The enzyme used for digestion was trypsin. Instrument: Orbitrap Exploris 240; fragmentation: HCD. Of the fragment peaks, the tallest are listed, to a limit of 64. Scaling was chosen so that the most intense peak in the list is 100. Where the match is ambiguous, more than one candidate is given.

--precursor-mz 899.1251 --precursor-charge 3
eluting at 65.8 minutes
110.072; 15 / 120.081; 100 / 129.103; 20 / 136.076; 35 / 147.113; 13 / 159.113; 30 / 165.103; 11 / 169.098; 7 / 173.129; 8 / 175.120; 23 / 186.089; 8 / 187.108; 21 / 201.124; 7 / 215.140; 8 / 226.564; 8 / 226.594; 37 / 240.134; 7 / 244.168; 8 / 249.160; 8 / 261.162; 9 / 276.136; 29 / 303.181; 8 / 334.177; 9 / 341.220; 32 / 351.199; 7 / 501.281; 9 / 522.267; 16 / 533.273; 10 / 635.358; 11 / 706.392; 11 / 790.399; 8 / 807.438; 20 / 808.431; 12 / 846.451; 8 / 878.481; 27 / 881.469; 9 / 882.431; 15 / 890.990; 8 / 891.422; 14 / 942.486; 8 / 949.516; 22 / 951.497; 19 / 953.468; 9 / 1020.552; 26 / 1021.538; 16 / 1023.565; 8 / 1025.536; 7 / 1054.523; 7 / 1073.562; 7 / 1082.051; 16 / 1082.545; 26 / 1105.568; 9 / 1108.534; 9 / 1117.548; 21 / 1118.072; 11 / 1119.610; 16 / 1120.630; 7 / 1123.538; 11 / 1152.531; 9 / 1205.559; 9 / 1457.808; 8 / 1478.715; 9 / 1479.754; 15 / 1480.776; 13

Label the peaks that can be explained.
{"110.072": "Imm-H", "120.081": "Imm-F", "159.113": "a2", "169.098": "b2-H2O", "175.120": "y1", "186.089": "internal-AGG", "187.108": "b2", "276.136": "internal-FQ", "334.177": "b3", "341.220": "internal-VVAA", "522.267": "y4", "533.273": "b5", "635.358": "y5", "706.392": "y6", "790.399": "y7-NH3", "807.438": "y7", "878.481": "y8", "942.486": "y19-H2O++", "949.516": "y9", "951.497": "y19++", "1020.552": "y10", "1082.051": "y22++", "1082.545": "y22++ isotope", "1119.610": "y11"}

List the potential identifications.
SVFQAGGFPSTHSSSVVAAATAIAFER, probability 99%

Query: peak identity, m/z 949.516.
Identity of m/z 949.516: y9 - the last 9 residues (AATAIAFER), charge 1+.